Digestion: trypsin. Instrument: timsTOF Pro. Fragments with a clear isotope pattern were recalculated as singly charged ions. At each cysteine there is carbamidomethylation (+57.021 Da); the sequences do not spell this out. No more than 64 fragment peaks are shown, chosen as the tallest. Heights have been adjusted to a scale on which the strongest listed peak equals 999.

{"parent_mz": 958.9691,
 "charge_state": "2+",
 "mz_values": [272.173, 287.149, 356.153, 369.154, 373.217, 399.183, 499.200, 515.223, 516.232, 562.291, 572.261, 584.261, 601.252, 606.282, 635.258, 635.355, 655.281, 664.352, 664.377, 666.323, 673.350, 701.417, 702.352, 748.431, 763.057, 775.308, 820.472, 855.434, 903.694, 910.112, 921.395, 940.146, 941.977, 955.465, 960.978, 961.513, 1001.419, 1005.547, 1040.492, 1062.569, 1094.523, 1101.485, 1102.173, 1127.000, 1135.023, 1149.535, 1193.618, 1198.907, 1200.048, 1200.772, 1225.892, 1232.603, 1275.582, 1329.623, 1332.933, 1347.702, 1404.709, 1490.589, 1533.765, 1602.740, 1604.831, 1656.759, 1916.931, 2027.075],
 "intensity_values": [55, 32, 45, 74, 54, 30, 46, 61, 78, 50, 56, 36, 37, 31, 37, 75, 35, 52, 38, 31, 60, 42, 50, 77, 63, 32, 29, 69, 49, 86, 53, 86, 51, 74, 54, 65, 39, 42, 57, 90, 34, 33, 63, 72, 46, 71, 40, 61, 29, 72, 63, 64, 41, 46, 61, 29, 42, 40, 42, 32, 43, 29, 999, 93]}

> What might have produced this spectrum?
WQAEGPGEGWAIYVTPR [secure, 99%]

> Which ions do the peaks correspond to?
y2 = 272.173; y3 = 373.217; y5 = 635.355; y6 = 748.431; y8 = 1005.547; y9 = 1062.569; y12^2 = 673.350; b4 = 515.223; y12-H2O^2 = 664.352; b3-NH3 = 369.154; a2 = 287.149; p = 1916.931

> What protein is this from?
Torsin-1A-interacting protein 1 (Tor1aip1, Q921T2), residues 6 to 22.